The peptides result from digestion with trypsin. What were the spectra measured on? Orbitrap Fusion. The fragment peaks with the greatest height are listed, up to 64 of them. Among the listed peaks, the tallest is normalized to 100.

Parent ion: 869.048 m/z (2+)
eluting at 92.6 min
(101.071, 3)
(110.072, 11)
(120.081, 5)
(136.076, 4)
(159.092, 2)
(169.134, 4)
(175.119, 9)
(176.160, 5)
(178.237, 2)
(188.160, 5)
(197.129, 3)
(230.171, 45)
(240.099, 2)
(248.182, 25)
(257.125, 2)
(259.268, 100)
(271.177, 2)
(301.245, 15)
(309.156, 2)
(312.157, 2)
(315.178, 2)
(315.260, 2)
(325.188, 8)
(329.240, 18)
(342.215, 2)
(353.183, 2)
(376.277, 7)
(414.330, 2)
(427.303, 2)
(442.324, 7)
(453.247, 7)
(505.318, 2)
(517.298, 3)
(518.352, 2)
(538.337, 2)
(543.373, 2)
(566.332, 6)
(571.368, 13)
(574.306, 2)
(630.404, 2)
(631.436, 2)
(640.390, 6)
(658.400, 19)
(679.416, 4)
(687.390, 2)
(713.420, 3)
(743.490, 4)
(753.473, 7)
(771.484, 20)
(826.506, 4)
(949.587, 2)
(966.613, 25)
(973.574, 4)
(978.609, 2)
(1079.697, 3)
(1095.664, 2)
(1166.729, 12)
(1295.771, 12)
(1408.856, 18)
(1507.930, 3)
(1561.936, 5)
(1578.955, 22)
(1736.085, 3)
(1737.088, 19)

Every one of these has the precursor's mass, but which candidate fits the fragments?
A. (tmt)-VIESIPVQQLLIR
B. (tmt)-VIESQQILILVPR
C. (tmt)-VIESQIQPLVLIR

Choice A, (tmt)-VIESIPVQQLLIR. Count of matched b and y ions: 12 for A, 9 for B and 9 for C.

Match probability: 0.99
Labelled peaks:
mz,ion
175.119,y1
966.613,y8
1079.697,y9
1166.729,y10
1295.771,y11
1408.856,y12
329.240,b1
442.324,b2
571.368,b3
658.400,b4
771.484,b5
1095.664,b8
271.177,y2-NH3
640.390,b4-H2O
753.473,b5-H2O
949.587,b7-H2O
301.245,a1
414.330,a2
543.373,a3
630.404,a4
743.490,a5
1737.088,parent
325.188,internal PVQ
453.247,internal PVQQ
566.332,internal PVQQL
679.416,internal PVQQLL
101.071,imm Q
230.171,whole tag